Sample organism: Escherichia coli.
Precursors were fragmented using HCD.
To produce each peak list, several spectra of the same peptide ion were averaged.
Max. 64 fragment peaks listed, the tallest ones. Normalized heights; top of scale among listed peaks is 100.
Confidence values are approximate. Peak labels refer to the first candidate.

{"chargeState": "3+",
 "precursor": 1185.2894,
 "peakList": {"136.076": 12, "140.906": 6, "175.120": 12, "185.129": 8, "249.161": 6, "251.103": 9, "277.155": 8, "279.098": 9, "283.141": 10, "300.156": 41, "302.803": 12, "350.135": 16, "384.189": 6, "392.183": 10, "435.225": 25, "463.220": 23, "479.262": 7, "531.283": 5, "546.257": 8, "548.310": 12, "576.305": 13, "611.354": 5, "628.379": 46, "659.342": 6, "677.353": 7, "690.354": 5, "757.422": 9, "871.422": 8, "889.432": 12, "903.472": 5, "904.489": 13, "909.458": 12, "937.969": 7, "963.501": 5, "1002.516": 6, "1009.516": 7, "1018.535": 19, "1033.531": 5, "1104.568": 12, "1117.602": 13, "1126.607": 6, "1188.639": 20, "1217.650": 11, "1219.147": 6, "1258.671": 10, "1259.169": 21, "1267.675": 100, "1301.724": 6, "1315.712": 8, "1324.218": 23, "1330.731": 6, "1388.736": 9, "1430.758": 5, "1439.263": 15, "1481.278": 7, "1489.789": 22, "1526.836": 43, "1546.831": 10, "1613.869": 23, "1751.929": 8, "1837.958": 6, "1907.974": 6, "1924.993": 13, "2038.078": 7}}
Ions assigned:
ion	m/z
y24 2+	1267.675
y6	628.379
y14	1526.836
b3	300.156
a4	435.225
y25 2+	1324.218
b4	463.220
y15	1613.869
y28 2+	1489.789
y24-NH3 2+	1259.169
y11	1188.639
y9	1018.535
internal ADY	350.135
y27 2+	1439.263
y8	904.489
y18	1924.993
b5	576.305
b8-H2O	889.432
imm. Y	136.076
a5	548.310
y1	175.120
y24-H2O 2+	1258.671
internal DYL	392.183
internal PGQ	283.141
y26 2+	1388.736
internal DY-CO	251.103
y7	757.422
internal DY	279.098
b2	185.129
internal YL	277.155
y25-NH3 2+	1315.712
y28-NH3 2+	1481.278
b6	677.353
y19	2038.078
b9-H2O	1002.516
y17	1837.958
y18-NH3	1907.974
b6-H2O	659.342
internal PGQT	384.189
y12	1301.724
b23 2+	1219.147
internal YL-CO	249.161
y21 2+	1126.607
y6-NH3	611.354
y27-NH3 2+	1430.758
Peptide candidates:
1. LADYLTTELPGQTIISSHSPQIAVNFEPGSVIR, probability 99%
Mods: none
Theoretical neutral mass: 3552.8464 Da
Explained intensity: 82%
Cleavages seen: 22 of 32
Residues whose order the peaks leave open: L1-A2, P10-Q12, T13-I14, S17-H18, P20-Q21, P28-I32